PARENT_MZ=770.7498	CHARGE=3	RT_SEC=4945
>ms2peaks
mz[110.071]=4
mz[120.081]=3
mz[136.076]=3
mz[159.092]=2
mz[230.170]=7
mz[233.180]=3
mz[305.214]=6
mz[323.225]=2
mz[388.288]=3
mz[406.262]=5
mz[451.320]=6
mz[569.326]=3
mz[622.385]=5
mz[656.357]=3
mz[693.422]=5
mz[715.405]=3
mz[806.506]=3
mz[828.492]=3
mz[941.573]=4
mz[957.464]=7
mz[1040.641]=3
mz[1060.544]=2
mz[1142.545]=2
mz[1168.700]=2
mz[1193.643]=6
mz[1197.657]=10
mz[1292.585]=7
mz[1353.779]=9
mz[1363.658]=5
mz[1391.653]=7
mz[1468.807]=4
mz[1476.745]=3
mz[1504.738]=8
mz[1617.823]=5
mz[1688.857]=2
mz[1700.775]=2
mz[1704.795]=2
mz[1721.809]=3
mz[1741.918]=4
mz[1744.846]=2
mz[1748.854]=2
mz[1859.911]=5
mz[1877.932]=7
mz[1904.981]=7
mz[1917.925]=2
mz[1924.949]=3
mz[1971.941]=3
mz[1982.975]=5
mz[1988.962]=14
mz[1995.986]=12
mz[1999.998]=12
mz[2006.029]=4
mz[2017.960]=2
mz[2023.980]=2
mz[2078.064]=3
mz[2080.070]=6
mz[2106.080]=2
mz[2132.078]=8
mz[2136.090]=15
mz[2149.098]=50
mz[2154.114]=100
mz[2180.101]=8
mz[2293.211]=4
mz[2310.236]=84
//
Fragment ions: nothing assigned
Call: no peptide assigned
Precursor neutral mass: 2309.228 Da

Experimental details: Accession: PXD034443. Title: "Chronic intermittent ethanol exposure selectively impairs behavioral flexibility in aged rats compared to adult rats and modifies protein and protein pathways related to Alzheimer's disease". Species sampled: Rattus norvegicus. Sample conditions: material: hippocampus; time: young adult (8 weeks old at start); tmt mix: ethanol gavage and water gavage rats; fraction: 10. Digestion protease: trypsin. Note that the instrument was Q Exactive HF.